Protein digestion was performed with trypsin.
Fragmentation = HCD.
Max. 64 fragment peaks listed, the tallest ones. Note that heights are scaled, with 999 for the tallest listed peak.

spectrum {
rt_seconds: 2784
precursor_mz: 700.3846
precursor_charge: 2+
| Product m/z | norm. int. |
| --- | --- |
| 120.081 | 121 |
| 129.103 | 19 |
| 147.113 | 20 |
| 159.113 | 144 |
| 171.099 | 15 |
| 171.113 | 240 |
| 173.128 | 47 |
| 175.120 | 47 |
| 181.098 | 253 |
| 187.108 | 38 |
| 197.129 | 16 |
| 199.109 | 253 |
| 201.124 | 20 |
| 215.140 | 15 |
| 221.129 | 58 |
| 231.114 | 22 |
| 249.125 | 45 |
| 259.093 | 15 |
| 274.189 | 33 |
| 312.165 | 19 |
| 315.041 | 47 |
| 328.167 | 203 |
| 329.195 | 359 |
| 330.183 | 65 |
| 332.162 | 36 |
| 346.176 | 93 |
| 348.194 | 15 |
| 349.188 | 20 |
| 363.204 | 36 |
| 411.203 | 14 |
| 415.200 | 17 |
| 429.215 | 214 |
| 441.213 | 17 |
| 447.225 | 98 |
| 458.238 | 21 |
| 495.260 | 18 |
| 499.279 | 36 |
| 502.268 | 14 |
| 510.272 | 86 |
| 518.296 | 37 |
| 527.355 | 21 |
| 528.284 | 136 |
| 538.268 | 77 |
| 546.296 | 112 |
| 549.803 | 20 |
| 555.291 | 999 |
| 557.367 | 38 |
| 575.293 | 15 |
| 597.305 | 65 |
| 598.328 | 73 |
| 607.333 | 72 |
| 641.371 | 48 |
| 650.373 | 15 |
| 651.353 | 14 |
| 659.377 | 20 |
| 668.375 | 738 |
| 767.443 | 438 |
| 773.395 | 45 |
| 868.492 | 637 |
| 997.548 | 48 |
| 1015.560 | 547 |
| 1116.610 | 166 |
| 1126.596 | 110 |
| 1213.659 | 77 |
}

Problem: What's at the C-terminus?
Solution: Arginine, i.e. R.

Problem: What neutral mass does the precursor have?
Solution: 1398.755 Da, i.e. (m/z − 1.00728) × 2.

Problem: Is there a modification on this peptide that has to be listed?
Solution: Nope.

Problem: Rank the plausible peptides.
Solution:
  SVPTFTVIPEGPR (99%)

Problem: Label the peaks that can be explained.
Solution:
- F immonium, 120.081
- a2+, 159.113
- internal PT-CO, 171.113
- internal TV-CO, 173.128
- y1+, 175.120
- internal PT-H2O, 181.098
- b2+, 187.108
- internal VP, 197.129
- internal PT, 199.109
- internal TV, 201.124
- internal TF-CO, 221.129
- internal TF-H2O, 231.114
- internal TF, 249.125
- y3-NH3+, 312.165
- internal PTF-H2O, 328.167
- y3+, 329.195
- internal FTV-H2O, 330.183
- internal PTF, 346.176
- internal FTV, 348.194
- y4-NH3+, 441.213
- internal PTFT, 447.225
- y4+, 458.238
- y9-H2O++, 499.279
- y5-NH3+, 538.268
- internal PTFTV, 546.296
- y10-H2O++, 549.803
- y5+, 555.291
- y11-H2O++, 598.328
- y11++, 607.333
- y6-NH3+, 651.353
- internal PTFTVI, 659.377
- y6+, 668.375
- y7+, 767.443
- y8+, 868.492
- y9-H2O+, 997.548
- y9+, 1015.560
- y10+, 1116.610
- y11+, 1213.659